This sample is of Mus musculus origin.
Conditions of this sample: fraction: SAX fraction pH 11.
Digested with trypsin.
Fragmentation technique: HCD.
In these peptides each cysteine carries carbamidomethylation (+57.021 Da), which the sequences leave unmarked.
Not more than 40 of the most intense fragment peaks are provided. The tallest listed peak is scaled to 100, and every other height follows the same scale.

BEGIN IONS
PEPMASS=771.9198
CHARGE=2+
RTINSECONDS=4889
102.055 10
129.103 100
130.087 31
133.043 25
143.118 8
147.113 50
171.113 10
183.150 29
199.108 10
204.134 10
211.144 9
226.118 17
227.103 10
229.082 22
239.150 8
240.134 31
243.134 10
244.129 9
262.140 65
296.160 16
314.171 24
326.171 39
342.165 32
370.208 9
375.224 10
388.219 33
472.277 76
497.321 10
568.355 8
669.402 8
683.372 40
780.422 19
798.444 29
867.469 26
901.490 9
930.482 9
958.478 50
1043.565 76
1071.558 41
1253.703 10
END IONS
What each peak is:
immonium E	102.055
y_1-H2O	129.103
y_1-NH3	130.087
immonium C(cam)	133.043
y_1	147.113
y_2-H2O	244.129
y_2	262.140
internal-PLD	326.171
y_3	375.224
y_4	472.277
b_4	497.321
b_5	568.355
b_6	669.402
b_7	798.444
a_8	930.482
b_8	958.478
a_9	1043.565
b_9	1071.558
Suggested sequence: RLNIATECLPLDK (confident)
Molecular formula: C66H115N19O21S
Theoretical neutral mass: 1541.8236 Da
Bond coverage: 9 of 12
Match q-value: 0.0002
Source protein: tRNA methyltransferase 10 homolog C (Trmt10c, Q3UFY8)
Location: 323-335
Organism: Mus musculus
Measured neutral mass: 1541.825 Da
Stretches of unproven order: R1-I4